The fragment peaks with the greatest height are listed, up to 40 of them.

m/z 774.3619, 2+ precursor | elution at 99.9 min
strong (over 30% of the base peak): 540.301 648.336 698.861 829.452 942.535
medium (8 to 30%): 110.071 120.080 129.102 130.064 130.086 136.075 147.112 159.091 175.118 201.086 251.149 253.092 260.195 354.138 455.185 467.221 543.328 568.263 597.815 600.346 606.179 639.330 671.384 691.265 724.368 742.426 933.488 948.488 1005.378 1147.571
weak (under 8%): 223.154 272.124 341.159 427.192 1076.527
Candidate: C(+47.98)TTDHISAAGPWLK
Estimated confidence: very likely, 90%
Formula: C66H102N18O23S; Mass error: +0.4 ppm; Cleavages seen: 12 of 13; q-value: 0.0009; Observed mass: 1546.709 Da
Fragment matches: 147.112 y1; 260.195 y2; 543.328 y4; 600.346 y5; 671.384 y6; 742.426 y7; 829.452 y8; 942.535 y9; 540.301 y10 2+; 597.815 y11 2+; 648.336 y12 2+; 698.861 y13 2+; 606.179 b5; 129.102 y1-H2O; 130.086 y1-NH3; 639.330 y12-H2O 2+; 223.154 HI-CO internal; 251.149 HI internal; 253.092 DH internal; 341.159 GPW internal; 354.138 TDH internal; 455.185 TTDH internal; 467.221 TDHI internal; 110.071 imm(H); 159.091 imm(W)

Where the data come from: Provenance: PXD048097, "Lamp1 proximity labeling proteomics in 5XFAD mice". The biological material was derived from Mus musculus. Peptides were produced with trypsin as the protease. Mass spectrometer Q Exactive, fragmentation HCD.